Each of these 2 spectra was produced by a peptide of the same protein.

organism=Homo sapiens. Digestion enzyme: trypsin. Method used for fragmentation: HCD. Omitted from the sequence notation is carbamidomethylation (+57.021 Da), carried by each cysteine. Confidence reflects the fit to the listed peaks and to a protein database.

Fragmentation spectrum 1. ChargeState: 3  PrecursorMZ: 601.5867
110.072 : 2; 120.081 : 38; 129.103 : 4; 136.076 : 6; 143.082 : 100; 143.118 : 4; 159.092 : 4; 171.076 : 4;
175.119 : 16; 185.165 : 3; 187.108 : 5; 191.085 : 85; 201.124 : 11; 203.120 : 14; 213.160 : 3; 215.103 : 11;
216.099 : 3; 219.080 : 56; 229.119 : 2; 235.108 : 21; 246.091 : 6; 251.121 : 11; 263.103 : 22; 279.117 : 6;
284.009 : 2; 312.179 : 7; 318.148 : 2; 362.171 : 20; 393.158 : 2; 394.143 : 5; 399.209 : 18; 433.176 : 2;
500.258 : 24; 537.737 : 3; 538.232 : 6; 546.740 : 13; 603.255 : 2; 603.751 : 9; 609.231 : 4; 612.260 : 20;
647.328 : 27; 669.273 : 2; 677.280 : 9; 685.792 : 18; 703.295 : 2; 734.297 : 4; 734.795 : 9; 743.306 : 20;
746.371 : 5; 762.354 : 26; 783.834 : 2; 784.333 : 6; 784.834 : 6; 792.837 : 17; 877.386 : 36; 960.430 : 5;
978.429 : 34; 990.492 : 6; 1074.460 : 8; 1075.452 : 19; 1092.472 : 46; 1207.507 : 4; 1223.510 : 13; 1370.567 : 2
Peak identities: imm H = 110.07, imm F = 120.08, y1 = 175.12, VD-CO internal = 187.11, a2 = 191.09, VD internal = 215.10, NT internal = 216.10, b2 = 219.08, DF-CO internal = 235.11, MN internal = 246.09, FM-CO internal = 251.12, DF internal = 263.10, FM internal = 279.12, y2 = 312.18, b3 = 318.15, VDF internal = 362.17, FMN internal = 393.16, DFM internal = 394.14, y3 = 399.21, b4 = 433.18, y4 = 500.26, y9-H2O²⁺ = 537.74, y9-NH3²⁺ = 538.23, y9²⁺ = 546.74, y10-H2O²⁺ = 603.26, y10-NH3²⁺ = 603.75, y10²⁺ = 612.26, y5 = 647.33, y11-NH3²⁺ = 677.28, y11²⁺ = 685.79, y12-H2O²⁺ = 734.30, y12-NH3²⁺ = 734.80, y12²⁺ = 743.31, y6 = 762.35, y13-H2O²⁺ = 783.83, y13-NH3²⁺ = 784.33, y13-NH3²⁺+i = 784.83, y13²⁺ = 792.84, y7 = 877.39, y8 = 978.43, y9-H2O = 1074.46, y9-NH3 = 1075.45, y9 = 1092.47, y10 = 1223.51, y11 = 1370.57
Shortlist: {"SMVDFMNTDN[Deamidated]FTSHR": "99%"}

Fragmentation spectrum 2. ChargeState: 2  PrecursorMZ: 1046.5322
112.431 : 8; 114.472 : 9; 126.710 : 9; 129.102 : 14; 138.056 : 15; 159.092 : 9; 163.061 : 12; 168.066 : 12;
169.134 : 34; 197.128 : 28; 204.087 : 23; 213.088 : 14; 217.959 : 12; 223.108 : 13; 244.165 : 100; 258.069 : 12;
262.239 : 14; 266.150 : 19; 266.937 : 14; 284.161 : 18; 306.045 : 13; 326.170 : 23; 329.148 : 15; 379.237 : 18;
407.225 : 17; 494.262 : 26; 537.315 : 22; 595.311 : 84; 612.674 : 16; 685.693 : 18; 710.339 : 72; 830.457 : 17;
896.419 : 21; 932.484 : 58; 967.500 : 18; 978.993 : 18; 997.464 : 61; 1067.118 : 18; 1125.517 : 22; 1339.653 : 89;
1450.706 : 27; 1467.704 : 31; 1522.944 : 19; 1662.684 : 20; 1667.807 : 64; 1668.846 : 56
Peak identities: y1-H2O = 129.10, imm W = 159.09, PV-CO internal = 169.13, PV internal = 197.13, DP internal = 213.09, y2 = 244.17, PVS-H2O internal = 266.15, PVS internal = 284.16, b3 = 326.17, y3 = 407.23, y4 = 494.26, y5 = 595.31, y6 = 710.34, y7 = 896.42, y16²⁺ = 932.48, y8 = 997.46, y9 = 1125.52, y11 = 1339.65, y12-NH3 = 1450.71, y12 = 1467.70, y14 = 1667.81
Shortlist: {"LDPVSLQTLQTWN[Deamidated]TSYPK": "99%"}

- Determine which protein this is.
  Noelin (OLFM1, Q99784).

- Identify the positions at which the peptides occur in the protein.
  SMVDFMNTDNFTSHR (279-293), LDPVSLQTLQTWNTSYPK (382-399).

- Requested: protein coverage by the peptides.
  33 of 485 amino acid residues (7%).